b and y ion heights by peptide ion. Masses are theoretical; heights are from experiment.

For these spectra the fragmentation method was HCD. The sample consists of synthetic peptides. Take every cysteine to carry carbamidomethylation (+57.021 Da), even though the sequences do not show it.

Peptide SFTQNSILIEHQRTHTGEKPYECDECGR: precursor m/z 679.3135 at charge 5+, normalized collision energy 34
1. 175.119;35 y1
2. 232.140;11 y2
3. 235.108;63 b2
4. 336.155;8 b3
5. 392.171;27 y3
6. 464.214;5 b4
7. 521.214;56 y4
8. 593.219;52 y9++
9. 636.241;29 y5
10. 657.266;14 y10++
11. 708.306;13 y17+++
12. 753.992;30 y18+++
13. 796.271;52 y6
14. 797.006;48 y19+++
15. 800.822;10 y13++
16. 834.701;50 y20+++
17. 872.396;61 y21+++
18. 925.314;40 y7
19. 939.101;20 y23+++
20. 977.115;24 y24+++
21. 1088.377;22 y8
22. 1130.484;10 y18++
23. 1185.430;100 y9
24. 1251.548;9 y20++

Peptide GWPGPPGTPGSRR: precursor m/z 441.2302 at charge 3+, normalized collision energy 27
1. 175.119;4 y1
2. 244.108;16 b2
3. 286.667;3 y5++
4. 365.701;1 y7++
5. 414.228;17 y8++
6. 462.754;26 y9++
7. 491.265;43 y10++
8. 539.791;100 y11++
9. 572.326;3 y5
10. 827.448;2 y8

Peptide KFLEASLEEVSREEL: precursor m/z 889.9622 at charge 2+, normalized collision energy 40
1. 132.102;25 y1
2. 276.171;30 b2
3. 389.255;37 b3
4. 546.288;55 y4
5. 633.320;28 y5
6. 732.389;70 y6
7. 861.431;75 y7
8. 990.474;70 y8
9. 1103.558;61 y9
10. 1190.590;88 y10
11. 1261.627;100 y11
12. 1390.670;60 y12
13. 1503.754;31 y13

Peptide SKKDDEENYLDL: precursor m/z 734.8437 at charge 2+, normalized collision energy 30
1. 132.102;20 y1
2. 216.134;21 b2
3. 247.129;89 y2
4. 344.229;6 b3
5. 360.213;15 y3
6. 416.688;2 b7++
7. 459.256;9 b4
8. 473.709;29 b8++
9. 523.276;4 y4
10. 555.241;79 b9++
11. 574.283;21 b5
12. 611.783;41 b10++
13. 637.319;2 y5
14. 669.296;100 b11++
15. 703.326;17 b6
16. 832.368;21 b7
17. 946.411;38 b8
18. 1109.475;53 b9
19. 1222.559;29 b10
20. 1253.553;5 y10
21. 1337.586;9 b11